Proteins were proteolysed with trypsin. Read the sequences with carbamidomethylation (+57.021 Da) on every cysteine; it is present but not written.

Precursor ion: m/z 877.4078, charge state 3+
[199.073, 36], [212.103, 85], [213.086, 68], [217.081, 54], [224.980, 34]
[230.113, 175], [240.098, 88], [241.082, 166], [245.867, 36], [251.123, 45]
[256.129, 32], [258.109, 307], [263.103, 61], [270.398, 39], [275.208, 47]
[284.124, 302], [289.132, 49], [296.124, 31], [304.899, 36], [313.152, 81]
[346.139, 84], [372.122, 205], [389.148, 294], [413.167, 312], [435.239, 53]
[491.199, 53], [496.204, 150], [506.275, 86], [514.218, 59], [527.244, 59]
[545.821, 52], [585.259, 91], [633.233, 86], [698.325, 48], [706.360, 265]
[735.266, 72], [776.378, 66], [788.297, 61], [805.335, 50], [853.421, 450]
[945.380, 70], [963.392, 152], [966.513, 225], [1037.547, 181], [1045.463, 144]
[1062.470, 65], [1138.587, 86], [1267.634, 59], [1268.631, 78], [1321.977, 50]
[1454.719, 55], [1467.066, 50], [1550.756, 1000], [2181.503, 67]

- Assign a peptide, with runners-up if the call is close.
  QEMFDTAASVPGEETAIFAEACKK
Confidence in the match: 0.99

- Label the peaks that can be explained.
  [(275.208, "y2"), (435.239, "y3"), (506.275, "y4"), (706.360, "y6"), (853.421, "y7"), (966.513, "y8"), (1037.547, "y9"), (1138.587, "y10"), (1267.634, "y11"), (1550.756, "y14"), (258.109, "b2"), (389.148, "b3"), (240.098, "b2-H2O"), (241.082, "b2-NH3"), (372.122, "b3-NH3"), (633.233, "b5-H2O"), (735.266, "b6-NH3"), (963.392, "b9-H2O"), (1062.470, "b10-H2O"), (230.113, "a2"), (199.073, "internal DT-H2O"), (217.081, "internal DT"), (263.103, "internal FD"), (284.124, "internal PGE"), (289.132, "internal CK"), (413.167, "internal PGEE"), (514.218, "internal PGEET"), (1268.631, "y11 isotope")]

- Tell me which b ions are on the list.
  b2 and b3.

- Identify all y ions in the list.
  y2, y3, y4, y6, y7, y8, y9, y10, y11 and y14.

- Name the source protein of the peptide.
  Aliphatic amidase (amiE, O25067, Helicobacter pylori), residues 70 to 93.

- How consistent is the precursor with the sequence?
  Calculation gives m/z 877.4086, hence an error of -0.9 ppm.